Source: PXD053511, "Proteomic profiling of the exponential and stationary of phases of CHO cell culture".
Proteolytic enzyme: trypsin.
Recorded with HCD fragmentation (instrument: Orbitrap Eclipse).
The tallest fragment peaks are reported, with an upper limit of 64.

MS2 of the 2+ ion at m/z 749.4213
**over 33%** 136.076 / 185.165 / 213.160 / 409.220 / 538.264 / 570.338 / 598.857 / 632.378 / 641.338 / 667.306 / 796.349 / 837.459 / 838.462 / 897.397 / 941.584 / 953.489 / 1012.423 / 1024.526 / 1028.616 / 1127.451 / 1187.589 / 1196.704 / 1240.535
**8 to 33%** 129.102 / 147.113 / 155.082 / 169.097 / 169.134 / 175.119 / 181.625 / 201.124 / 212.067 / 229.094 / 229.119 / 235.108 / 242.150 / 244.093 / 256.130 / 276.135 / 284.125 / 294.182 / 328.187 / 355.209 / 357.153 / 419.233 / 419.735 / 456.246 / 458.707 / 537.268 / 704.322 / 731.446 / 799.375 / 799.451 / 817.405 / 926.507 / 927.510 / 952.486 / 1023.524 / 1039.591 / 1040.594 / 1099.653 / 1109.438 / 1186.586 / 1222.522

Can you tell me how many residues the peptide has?
14 residues.

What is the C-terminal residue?
K = lysine.

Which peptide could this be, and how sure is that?
ATEPASPLVPFLQK (confidence 99%)

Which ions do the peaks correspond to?
129.10 is y1-18, 147.11 is y1, 155.08 is b2-18, 284.13 is b3-18, 598.86 is y11^2, 632.38 is y5, 731.45 is y6, 941.58 is y8, 1028.62 is y9, 1099.65 is y10, 1196.70 is y11
Probably co-isolated: VIDFDENTALDDTEEESFR [z=3] - 175.12 is y1, 213.16 is b2, 328.19 is b3, 409.22 is y3, 538.26 is y4, 667.31 is y5, 796.35 is y6, 897.40 is y7, 1012.42 is y8, 1127.45 is y9, 1240.54 is y10